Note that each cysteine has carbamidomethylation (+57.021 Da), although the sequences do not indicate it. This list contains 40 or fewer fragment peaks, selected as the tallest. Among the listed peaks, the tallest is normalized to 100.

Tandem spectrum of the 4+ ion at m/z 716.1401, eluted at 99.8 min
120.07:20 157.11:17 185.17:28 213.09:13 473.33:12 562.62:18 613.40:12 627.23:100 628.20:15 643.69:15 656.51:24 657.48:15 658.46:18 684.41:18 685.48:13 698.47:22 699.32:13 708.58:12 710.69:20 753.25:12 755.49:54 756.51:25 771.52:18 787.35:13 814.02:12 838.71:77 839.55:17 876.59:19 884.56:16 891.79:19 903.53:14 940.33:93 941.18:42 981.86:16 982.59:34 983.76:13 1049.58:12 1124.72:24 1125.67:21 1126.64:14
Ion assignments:
613.40	y(4)
684.41	y(5)
755.49	y(6)
1124.72	y(10)
891.79	y(17)^2
627.23	y(18)^3
213.09	b(2)
656.51	b(6)
771.52	b(7)
884.56	b(8)
698.47	b(13)^2
185.17	a(2)
940.33	y(18)^2 or y(8)
120.07	F immonium
756.51	y(6) iso1
Match: LVQAPFDLVPPAFGSVVPSGQAAFYRK
Chance of being right: 90%
Modified residues: none
Chemical formula: C136H205N33O35
Theoretical neutral mass: 2860.5276 Da
Share of listed intensity explained: 50%
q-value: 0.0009
Protein's organism: Toxoplasma gondii
Measured neutral mass: 2860.531 Da
Residues the ladder does not order: L1-V2, Q3-F6, P11-F13, G14-V17, P18-Q21, F24-K27

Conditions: The analysed material came from Toxoplasma gondii. The protease here was trypsin. Measured on Orbitrap Eclipse. MS2 resolution: low (0.5 m/z tolerance).